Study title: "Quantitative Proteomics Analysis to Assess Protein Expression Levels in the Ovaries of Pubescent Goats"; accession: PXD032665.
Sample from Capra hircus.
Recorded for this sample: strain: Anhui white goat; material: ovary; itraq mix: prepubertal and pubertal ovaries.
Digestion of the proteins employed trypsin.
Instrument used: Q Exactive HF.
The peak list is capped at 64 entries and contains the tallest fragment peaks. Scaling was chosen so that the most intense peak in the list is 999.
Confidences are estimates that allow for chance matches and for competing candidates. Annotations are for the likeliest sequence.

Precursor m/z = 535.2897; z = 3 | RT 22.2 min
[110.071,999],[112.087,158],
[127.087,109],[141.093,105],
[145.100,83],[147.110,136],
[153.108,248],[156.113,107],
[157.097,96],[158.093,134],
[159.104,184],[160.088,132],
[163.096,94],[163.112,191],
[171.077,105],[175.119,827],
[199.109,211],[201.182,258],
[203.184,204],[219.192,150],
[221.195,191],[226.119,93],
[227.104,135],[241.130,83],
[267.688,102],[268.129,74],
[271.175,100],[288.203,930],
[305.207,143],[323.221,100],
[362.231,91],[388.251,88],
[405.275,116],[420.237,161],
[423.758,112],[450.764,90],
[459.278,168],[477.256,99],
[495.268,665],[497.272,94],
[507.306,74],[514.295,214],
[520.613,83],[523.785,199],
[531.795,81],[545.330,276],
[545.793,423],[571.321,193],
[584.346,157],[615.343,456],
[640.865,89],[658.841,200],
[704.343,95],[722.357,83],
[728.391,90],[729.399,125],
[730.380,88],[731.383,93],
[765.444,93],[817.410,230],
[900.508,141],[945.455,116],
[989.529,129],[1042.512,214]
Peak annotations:
ion	m/z
immonium R-NH3	112.087
y1-NH3	158.093
y1	175.119
int TP	199.109
int PQ	226.119
int PE	227.104
y2-NH3	271.175
y2	288.203
b6^2	495.268
y4-NH3	497.272
y4	514.295
b2-NH3	545.330
b7^2	545.793
y5	615.343
b9^2	658.841
y6	730.380
y7	817.410
y8	945.455
b6	989.529
y9	1042.512
Top candidate: [iTRAQ8plex]-TRPQSDTPEIR - 99%
Theoretical neutral mass: 1602.8632 Da; Intensity explained: 47%; Cleavages seen: 8 of 10; Observed mass: 1602.847 Da